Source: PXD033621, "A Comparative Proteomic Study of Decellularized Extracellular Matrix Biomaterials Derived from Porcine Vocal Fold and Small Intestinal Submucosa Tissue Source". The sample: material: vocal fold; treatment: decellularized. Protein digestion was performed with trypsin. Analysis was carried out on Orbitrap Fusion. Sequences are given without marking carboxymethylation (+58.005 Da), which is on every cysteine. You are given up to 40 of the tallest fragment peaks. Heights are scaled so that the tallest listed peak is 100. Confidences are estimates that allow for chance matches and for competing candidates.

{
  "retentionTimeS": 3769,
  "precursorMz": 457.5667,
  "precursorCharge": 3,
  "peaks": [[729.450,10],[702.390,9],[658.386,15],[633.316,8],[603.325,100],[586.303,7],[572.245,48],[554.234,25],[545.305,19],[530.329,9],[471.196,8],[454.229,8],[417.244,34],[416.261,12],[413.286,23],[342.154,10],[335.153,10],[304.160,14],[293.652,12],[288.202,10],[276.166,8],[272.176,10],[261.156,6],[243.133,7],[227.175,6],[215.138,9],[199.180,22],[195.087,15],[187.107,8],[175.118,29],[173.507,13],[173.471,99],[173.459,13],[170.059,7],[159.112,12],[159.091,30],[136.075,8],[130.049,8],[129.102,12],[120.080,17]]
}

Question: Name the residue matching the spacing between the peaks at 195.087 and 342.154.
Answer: Difference 147.067, in line with phenylalanine (F) (residue mass 147.068).

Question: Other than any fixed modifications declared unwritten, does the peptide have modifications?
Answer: No, there is none to report.

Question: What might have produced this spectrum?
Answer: GHFETPVWIER (confidence 0.99)

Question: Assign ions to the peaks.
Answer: 120.080 immonium F; 159.091 immonium W; 175.118 y1; 195.087 b2; 215.138 int IE-CO; 243.133 int IE; 293.652 y4-NH3²⁺; 304.160 y2; 335.153 b6²⁺; 342.154 b3; 417.244 y3; 471.196 b4; 554.234 b5-H2O; 572.245 b5; 586.303 y4-NH3; 603.325 y4; 702.390 y5

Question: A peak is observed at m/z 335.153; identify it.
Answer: Peak m/z 335.153 -> b6²⁺: the first 6 residues (GHFETP), charge 2+.

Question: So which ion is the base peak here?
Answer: The annotation at m/z 603.325 is y4, which stands for the last 4 residues (WIER), charge 1+.

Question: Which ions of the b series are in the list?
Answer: b2, b3, b4, b5 and b6.

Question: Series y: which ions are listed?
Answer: y1, y2, y3, y4 and y5.